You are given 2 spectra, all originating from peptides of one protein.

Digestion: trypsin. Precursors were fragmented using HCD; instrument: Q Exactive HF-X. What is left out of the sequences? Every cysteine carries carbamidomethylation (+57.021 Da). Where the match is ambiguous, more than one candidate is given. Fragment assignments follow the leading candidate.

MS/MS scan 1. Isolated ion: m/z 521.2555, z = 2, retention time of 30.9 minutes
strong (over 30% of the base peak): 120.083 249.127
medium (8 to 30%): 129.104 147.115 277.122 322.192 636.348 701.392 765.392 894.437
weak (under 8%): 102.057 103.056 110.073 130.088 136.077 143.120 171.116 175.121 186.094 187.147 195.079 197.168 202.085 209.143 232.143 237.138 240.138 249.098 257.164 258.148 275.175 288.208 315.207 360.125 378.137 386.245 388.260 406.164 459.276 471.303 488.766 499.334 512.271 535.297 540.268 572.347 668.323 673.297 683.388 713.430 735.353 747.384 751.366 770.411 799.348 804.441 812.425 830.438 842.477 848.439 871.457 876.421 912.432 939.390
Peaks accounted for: 147.115 = y1, 275.175 = y2, 388.260 = y3, 535.297 = y4, 636.348 = y5, 765.392 = y6, 894.437 = y7, 277.122 = b2, 406.164 = b3, 129.104 = y1-H2O, 130.088 = y1-NH3, 257.164 = y2-H2O, 258.148 = y2-NH3, 471.303 = y4-CH4SO, 572.347 = y5-CH4SO, 701.392 = y6-CH4SO, 747.384 = y6-H2O, 830.438 = y7-CH4SO, 876.421 = y7-H2O, 249.127 = a2, 360.125 = int(ETM(ox)-H2O), 378.137 = int(ETM(ox)), 102.057 = E immonium, 120.083 = F immonium
Proposed peptides:
  FEETM(ox)IQK: 99%

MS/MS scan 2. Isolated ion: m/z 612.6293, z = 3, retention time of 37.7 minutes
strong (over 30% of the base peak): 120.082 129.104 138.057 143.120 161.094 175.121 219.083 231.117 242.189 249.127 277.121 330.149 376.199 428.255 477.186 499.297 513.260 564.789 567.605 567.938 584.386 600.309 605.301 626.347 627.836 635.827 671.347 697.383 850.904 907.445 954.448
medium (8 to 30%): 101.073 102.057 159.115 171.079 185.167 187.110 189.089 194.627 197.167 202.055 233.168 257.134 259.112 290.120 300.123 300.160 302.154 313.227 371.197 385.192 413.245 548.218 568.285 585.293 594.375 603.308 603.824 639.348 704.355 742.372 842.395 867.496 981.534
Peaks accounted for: 175.121 = y1, 376.199 = y4, 513.260 = y5, 257.134 = y5^2+, 626.347 = y6, 697.383 = y7, 867.496 = y9, 981.534 = y10, 564.789 = y11^2+, 600.309 = y12^2+, 635.827 = y13^2+, 671.347 = y14^2+, 277.121 = b2, 639.348 = y14-CH4SO^2+, 259.112 = b2-H2O, 330.149 = b3-H2O, 477.186 = b4-H2O, 102.057 = a1, 249.127 = a2, 219.083 = int(AM(ox)), 290.120 = int(AM(ox)A), 120.082 = F immonium
Proposed peptides:
  EFAM(ox)AAAM(ox)NGIALHGGSR: 99%

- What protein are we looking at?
  Transketolase (tkt, A0AAW9JZU0, Carnobacterium maltaromaticum).

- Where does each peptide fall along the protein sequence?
  FEETMIQK (295-302), EFAMAAAMNGIALHGGSR (410-427).

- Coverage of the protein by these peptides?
  The peptides cover 26 of the 663 residues, i.e. 4%.